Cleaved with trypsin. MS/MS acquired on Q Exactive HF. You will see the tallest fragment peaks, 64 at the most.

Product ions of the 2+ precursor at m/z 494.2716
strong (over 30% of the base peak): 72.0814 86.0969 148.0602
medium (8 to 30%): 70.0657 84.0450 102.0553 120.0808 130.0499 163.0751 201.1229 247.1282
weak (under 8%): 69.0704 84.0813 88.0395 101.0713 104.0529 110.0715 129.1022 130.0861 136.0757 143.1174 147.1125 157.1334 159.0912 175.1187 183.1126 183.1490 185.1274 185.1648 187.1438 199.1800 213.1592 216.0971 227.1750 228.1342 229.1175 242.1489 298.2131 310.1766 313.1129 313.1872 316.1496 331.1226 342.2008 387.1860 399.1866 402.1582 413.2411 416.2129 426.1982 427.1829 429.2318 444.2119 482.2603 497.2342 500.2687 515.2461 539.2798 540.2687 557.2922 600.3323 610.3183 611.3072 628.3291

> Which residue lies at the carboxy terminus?
The residue is glutamate (E).

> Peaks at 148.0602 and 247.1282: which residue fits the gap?
The difference is 99.0680, which corresponds to valine (V), residue mass 99.0684.

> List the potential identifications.
1. QSDILAIVE, 99%

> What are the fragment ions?
72.0814: immonium V, 84.0450: immonium E-H2O, 86.0969: immonium L/I, 88.0395: immonium D, 101.0713: a1, 102.0553: immonium E, 130.0499: y1-H2O, 148.0602: y1, 157.1334: int. LA-CO, 185.1274: int. LA, 185.1648: int. IV-CO, 199.1800: int. IL-CO, 213.1592: int. IV, 216.0971: b2, 227.1750: int. IL, 229.1175: y2-H2O, 247.1282: y2, 298.2131: int. ILA, 313.1129: b3-H2O, 316.1496: int. SDI, 331.1226: b3, 342.2008: y3-H2O, 413.2411: y4-H2O, 416.2129: a4, 426.1982: b4-H2O, 427.1829: b4-NH3, 429.2318: int. SDIL, 444.2119: b4, 539.2798: b5-H2O, 540.2687: b5-NH3, 557.2922: b5, 600.3323: a6, 610.3183: b6-H2O, 611.3072: b6-NH3, 628.3291: b6

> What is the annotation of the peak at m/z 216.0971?
That peak, m/z 216.0971, is b2: the first 2 residues (QS), charge 1+.

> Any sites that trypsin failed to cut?
No missed cleavages.

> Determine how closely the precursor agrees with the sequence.
The error is +0.2 ppm relative to the theoretical m/z of 494.2715.